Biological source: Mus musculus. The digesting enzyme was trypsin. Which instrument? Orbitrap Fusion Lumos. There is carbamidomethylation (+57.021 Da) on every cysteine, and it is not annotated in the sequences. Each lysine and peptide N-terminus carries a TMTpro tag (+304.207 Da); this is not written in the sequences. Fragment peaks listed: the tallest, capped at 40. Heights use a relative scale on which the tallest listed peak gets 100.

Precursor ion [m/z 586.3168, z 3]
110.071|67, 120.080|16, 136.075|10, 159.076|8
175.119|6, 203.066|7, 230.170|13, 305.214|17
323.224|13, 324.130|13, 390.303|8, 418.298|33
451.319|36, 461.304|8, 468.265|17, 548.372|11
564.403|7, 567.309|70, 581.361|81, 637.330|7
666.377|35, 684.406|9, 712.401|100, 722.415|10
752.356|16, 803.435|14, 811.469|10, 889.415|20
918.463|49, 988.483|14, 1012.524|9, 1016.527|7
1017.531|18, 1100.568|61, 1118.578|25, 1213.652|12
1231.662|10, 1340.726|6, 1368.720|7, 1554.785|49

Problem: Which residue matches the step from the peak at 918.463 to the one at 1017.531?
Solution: A difference of 99.068 is observed; it matches valine (V), residue mass 99.068.

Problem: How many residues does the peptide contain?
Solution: 13 residues long.

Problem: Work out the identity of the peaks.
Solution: 567.31 is b2, 666.38 is b3, 803.44 is b4, 918.46 is b5, 1017.53 is b6, 1118.58 is b7, 1231.66 is b8, 1368.72 is b9, 1554.79 is b11, 1100.57 is b7-H2O, 1213.65 is b8-H2O, 1340.73 is a9, 324.13 is internal-HAD, 110.07 is immonium H, 120.08 is immonium F, 305.21 is cleaved tag

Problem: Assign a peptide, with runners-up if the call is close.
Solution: FDVHDVTLHADAI 0.90

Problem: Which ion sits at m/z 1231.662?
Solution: m/z 1231.662 is labelled b8, which refers to the first 8 residues (FDVHDVTL), charge 1+.

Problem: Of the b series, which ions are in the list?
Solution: b2, b3, b4, b5, b6, b7, b8, b9 and b11.

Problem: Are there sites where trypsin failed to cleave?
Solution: No missed cleavages.